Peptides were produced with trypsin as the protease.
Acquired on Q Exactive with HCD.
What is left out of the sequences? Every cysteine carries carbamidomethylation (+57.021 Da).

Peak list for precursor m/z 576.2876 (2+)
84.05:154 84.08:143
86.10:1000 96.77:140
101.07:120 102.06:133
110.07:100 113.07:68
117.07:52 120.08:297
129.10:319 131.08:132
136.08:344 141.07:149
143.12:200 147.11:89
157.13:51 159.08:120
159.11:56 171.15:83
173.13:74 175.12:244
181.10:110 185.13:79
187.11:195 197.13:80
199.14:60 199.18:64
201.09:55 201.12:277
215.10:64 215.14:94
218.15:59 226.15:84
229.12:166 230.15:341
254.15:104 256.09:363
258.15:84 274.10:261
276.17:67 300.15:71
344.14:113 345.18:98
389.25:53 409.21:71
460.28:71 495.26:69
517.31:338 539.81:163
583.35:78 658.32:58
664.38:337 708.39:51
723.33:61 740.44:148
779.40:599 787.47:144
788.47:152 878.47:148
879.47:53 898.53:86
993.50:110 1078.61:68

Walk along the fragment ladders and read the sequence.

The 2+ precursor at m/z 576.2876 corresponds to a neutral mass of 1150.561 Da.

Series: y; read from: C-terminus; start: water plus a proton (19.018):
y1 175.12: +156.10 = R
y2 276.17: +101.05 = T
y3 389.25: +113.08 = L/I
y4 460.28: +71.03 = A
y5 517.31: +57.03 = G
y6 664.38: +147.07 = F
y7 779.40: +115.02 = D
y8 878.47: +99.07 = V
y9 993.50: +115.03 = D
Last y ion to MH+: 158.07 = tentatively A + S, or G + T, order unknown

b ions, from the N-terminus, starting at a proton (1.007):
b2 159.08: +158.07 = tentatively A + S, or G + T, order unknown
b3 274.10: +115.02 = D

Together the steps give [158.07]DVDFGALTR, with each open stretch written as its mass. Read L as L or I.

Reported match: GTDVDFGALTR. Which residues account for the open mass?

158.07 = GT (calculated 158.069)
Peptide mass: 1150.562 Da (calculated).

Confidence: 0.99
Annotated peaks: 175.12 -> y1 +R, 276.17 -> y2 +T, 389.25 -> y3 +L, 460.28 -> y4 +A, 517.31 -> y5 +G, 664.38 -> y6 +F, 779.40 -> y7 +D, 878.47 -> y8 +V, 993.50 -> y9 +D, 159.08 -> b2 +GT, 274.10 -> b3 +D, 141.07 -> b2-H2O, 256.09 -> b3-H2O, 131.08 -> a2, 157.13 -> internal AL-CO, 185.13 -> internal AL, 187.11 -> internal DV-CO, 197.13 -> internal LT-H2O, 215.10 -> internal DV, 215.14 -> internal LT, 86.10 -> immonium L/I, 120.08 -> immonium F